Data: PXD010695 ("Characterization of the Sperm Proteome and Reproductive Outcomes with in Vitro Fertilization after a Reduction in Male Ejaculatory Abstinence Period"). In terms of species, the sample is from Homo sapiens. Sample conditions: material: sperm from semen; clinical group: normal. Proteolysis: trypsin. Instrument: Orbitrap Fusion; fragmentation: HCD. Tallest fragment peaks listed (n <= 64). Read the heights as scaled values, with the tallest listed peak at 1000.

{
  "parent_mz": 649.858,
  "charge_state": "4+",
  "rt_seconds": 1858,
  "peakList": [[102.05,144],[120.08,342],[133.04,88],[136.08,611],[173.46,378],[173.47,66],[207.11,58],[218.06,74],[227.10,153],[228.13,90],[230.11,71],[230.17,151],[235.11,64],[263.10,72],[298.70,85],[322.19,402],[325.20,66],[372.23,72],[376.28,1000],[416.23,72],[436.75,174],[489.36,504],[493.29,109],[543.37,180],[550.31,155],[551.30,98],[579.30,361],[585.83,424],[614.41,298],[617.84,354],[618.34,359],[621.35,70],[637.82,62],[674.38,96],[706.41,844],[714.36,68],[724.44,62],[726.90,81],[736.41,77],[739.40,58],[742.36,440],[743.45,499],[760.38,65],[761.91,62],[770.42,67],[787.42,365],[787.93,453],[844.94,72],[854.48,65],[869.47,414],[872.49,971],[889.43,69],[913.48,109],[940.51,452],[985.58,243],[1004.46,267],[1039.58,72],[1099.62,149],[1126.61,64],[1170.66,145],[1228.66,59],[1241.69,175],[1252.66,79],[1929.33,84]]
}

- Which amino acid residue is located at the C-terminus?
  K, lysine.

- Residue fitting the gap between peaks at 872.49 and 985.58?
  The spacing of 113.09 matches leucine or isoleucine (L/I), whose residue mass is 113.08.

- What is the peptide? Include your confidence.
  [+229.1629]-VLTAEELNAAQTSVAYGC[+57.0215]IK[+229.1629], probability 0.99

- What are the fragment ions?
  m/z 376.28: y(1)
m/z 489.36: y(2)
m/z 325.20: y(3)++
m/z 706.41: y(4)
m/z 869.47: y(5)
m/z 940.51: y(6)
m/z 1039.58: y(7)
m/z 1126.61: y(8)
m/z 543.37: b(3)
m/z 614.41: b(4)
m/z 743.45: b(5)
m/z 872.49: b(6)
m/z 985.58: b(7)
m/z 1099.62: b(8)
m/z 1170.66: b(9)
m/z 1241.69: b(10)
m/z 854.48: b(6)-H2O
m/z 207.11: int(AY-CO)
m/z 218.06: int(GC[+57.0215])
m/z 228.13: int(LN)
m/z 230.11: int(QT)
m/z 235.11: int(AY)
m/z 102.05: imm(E)
m/z 133.04: imm(C(cam))
m/z 136.08: imm(Y)
m/z 230.17: tag ion